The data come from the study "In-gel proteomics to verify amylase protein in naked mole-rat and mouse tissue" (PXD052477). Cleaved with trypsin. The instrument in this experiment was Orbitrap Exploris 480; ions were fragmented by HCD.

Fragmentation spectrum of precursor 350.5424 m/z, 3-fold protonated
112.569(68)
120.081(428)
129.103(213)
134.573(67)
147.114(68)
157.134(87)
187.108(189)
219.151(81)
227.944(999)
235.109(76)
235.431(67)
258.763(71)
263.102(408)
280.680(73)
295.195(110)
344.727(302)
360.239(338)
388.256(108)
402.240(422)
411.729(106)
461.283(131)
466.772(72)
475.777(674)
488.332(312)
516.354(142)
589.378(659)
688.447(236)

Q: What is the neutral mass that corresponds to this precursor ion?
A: Result 1048.605 Da; calc: (m/z − 1.00728) × 3.

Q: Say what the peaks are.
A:
m/z 475.777: y8^2
m/z 589.378: y5
m/z 120.081: imm(F)
m/z 402.240: y7^2
m/z 263.102: FD internal
m/z 360.239: y3
m/z 488.332: y4
m/z 344.727: y6^2
m/z 688.447: y6
m/z 129.103: y1-H2O
m/z 295.195: y5^2
m/z 219.151: a2
m/z 235.109: FD-CO internal
m/z 466.772: y8-H2O^2
m/z 147.114: y1

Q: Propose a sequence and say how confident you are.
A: VFDVTKGRK
Confidence in the match: secure

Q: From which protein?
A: Membrane-associated progesterone receptor component 1 (Pgrmc1, O55022, Mus musculus), residues 97 to 105; number of other genes with the same peptide: 1.

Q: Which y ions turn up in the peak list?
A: y1, y3, y4, y5, y6, y7 and y8.